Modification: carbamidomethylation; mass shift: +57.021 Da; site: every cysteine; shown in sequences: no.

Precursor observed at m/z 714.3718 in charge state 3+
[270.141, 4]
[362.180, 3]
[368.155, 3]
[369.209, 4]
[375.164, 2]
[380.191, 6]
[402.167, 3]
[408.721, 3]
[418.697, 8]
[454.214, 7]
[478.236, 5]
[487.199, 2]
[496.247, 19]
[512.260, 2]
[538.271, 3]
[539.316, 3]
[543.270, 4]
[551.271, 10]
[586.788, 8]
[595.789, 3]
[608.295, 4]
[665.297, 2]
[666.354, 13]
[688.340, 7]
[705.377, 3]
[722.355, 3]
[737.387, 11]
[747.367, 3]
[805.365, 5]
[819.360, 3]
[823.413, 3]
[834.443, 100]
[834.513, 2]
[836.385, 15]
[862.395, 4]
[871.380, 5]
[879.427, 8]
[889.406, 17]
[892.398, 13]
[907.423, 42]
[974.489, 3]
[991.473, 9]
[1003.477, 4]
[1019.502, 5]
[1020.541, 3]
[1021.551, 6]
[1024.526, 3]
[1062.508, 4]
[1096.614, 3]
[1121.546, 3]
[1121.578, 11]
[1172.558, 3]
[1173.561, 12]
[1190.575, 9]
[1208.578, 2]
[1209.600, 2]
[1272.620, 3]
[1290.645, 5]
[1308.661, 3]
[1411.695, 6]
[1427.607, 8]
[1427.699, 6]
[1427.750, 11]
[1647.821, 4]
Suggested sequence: ELHLDNNALTSVPAGLPDHK
Probability: 99%
Other contenders: none
Molecular formula: C93H149N27O31; Matched intensity: 63%; Backbone bonds with an ion: 12 of 19; From protein: Decorin (dcn, A0A8C9YU28); Location: 273-292; Neutral mass: 2140.094 Da; Stretches of unproven order: E1-H3, L4-D5, G15-L16, P17-K20
Fragment assignments:
496.25: y4
666.35: y6
737.39: y7
834.44: y8
1020.54: y10
1121.58: y11
380.19: b3
608.30: b5
722.36: b6
836.39: b7
418.70: b7(2+)
907.42: b8
454.21: b8(2+)
1121.55: b10
1208.58: b11
823.41: b16(2+)
478.24: y4-H2O
408.72: y8-H2O(2+)
362.18: b3-H2O
819.36: b7-NH3
889.41: b8-H2O
1003.48: b9-NH3
1190.58: b11-H2O
595.79: b11-H2O(2+)
1290.65: b12-NH3
879.43: a8

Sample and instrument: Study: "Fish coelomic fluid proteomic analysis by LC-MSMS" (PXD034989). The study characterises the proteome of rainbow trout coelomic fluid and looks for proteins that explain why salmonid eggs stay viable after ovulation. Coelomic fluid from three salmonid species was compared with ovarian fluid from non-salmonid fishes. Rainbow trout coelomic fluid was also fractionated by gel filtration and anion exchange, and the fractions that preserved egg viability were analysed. Protease: trypsin. Mass spectrometer: timsTOF Pro.